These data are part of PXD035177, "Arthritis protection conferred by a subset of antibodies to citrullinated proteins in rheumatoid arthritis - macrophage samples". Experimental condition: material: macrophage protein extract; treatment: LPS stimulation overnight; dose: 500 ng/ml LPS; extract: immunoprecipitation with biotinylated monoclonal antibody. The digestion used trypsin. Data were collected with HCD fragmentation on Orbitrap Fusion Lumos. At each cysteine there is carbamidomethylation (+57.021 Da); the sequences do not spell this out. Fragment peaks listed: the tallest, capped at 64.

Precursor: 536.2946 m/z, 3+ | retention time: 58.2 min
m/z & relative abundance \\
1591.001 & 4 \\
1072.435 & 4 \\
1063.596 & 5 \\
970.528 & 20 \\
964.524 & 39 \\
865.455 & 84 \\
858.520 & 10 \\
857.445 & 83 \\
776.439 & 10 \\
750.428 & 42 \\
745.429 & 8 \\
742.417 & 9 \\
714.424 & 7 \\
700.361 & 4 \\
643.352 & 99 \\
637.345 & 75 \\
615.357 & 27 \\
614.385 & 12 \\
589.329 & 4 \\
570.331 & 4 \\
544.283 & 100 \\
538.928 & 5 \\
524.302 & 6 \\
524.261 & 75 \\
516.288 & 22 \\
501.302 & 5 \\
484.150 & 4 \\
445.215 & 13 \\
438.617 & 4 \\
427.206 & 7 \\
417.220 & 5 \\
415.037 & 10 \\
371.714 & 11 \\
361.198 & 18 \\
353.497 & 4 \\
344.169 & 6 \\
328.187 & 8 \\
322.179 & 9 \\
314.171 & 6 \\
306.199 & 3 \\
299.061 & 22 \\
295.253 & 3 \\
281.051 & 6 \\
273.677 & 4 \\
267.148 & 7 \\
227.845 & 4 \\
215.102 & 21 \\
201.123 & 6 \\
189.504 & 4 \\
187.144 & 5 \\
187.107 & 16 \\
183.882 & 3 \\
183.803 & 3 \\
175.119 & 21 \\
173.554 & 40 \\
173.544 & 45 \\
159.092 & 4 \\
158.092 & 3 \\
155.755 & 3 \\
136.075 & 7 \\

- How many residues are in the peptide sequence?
  14 amino acid residues.

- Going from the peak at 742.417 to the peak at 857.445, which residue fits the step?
  The gap equals 115.028 and corresponds to aspartate (D), which has a residue mass of 115.027.

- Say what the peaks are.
  544.283: b6+; 643.352: b7+; 865.455: y6+; 857.445: b9+; 637.345: y4+; 524.261: y3+; 750.428: y5+; 964.524: y7+; 615.357: a7+; 516.288: a6+; 215.102: int VD; 175.119: y1+; 970.528: b10+; 361.198: y2+; 187.107: int SV; 445.215: b5+; 371.714: b8++; 322.179: b7++; 742.417: b8+; 328.187: int VDL; 714.424: a8+; 136.075: imm. Y; 427.206: b5-H2O+; 314.171: int VVD; 344.169: y2-NH3+; 1063.596: y8+; 417.220: a5+; 159.092: imm. W; 158.092: y1-NH3+

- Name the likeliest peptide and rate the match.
  RGSGSVVVDLLYWR (very strong)

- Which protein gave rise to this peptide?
  Isoform B of Reticulon-4 (Rtn4, Q99P72-5), residues 163 to 176.

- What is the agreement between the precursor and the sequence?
  Error in ppm: -0.5 (calculated m/z 536.2949).

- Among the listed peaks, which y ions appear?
  y1, y2, y3, y4, y5, y6, y7 and y8.

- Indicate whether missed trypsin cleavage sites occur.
  Yes, 1; the enzyme did not cut after R1.